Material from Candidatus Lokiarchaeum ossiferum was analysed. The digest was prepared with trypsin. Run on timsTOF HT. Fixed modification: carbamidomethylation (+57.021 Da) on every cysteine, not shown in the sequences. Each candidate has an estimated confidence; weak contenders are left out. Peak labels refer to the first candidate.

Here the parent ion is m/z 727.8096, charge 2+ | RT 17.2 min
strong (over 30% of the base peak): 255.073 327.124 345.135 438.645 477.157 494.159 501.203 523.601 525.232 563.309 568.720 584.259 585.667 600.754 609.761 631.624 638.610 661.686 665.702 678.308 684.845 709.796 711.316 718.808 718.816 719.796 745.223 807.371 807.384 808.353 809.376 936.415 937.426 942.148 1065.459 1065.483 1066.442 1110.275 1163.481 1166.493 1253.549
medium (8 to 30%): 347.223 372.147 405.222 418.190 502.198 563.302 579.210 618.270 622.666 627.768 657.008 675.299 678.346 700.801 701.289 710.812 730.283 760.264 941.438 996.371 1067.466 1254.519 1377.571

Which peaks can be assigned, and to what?
y3	347.223
y5	563.302
y7	807.371
y8	936.415
y9	1065.459
y10	1166.493
y11	1253.549
y11-18^2+	618.270
b4-18	372.147
b7-17	760.264
precursor-18^2+	718.808
y8 M+1	937.426

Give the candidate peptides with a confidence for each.
SNSTEEEDSESIK
Assignment confidence: 99%

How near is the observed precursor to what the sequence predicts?
Theoretical m/z = 727.8101, thus error = -0.7 ppm.

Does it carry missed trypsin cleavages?
Zero missed sites.

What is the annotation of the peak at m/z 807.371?
mz=807.371; ion=y7; description=the last 7 residues (EDSESIK), charge 1+